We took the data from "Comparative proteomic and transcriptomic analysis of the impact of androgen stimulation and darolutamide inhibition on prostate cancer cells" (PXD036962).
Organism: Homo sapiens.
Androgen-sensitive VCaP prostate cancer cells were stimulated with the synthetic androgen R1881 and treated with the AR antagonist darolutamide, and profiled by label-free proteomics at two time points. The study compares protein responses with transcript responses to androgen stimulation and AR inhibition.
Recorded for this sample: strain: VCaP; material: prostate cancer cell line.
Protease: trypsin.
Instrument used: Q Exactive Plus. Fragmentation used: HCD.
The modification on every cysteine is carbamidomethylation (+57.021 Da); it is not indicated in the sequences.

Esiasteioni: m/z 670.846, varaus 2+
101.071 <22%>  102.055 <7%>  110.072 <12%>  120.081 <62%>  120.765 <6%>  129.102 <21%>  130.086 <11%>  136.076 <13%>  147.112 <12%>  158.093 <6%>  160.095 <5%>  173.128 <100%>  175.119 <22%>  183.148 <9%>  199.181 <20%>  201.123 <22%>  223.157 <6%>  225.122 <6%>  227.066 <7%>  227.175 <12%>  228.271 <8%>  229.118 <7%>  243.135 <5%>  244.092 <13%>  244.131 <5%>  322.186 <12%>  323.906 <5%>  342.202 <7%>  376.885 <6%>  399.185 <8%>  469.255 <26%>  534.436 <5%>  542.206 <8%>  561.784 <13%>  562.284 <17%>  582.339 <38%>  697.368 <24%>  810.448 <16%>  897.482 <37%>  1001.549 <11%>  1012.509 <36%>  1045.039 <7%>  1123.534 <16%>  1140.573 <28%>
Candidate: SIQDSLDLFFR
Assignment confidence: secure
Other candidates: nothing close
PTMs: none | Elemental formula: C61H93N15O19 | Monoisotopic mass: 1339.6772 Da | Backbone bonds with an ion: 9 of 10 | Protein's organism: Homo sapiens
Identified fragments:
y1+ 175.119
y2+ 322.186
y3+ 469.255
y4+ 582.339
y5+ 697.368
y6+ 810.448
y7+ 897.482
y8+ 1012.509
y9+ 1140.573
b2+ 201.123
y1-NH3+ 158.093
y9-NH3+ 1123.534
y9-H2O++ 561.784
a2+ 173.128
int. LD 229.118
int. QD 244.092
int. LDL 342.202
Q immonium 101.071
F immonium 120.081
y9-H2O++ 13C 562.284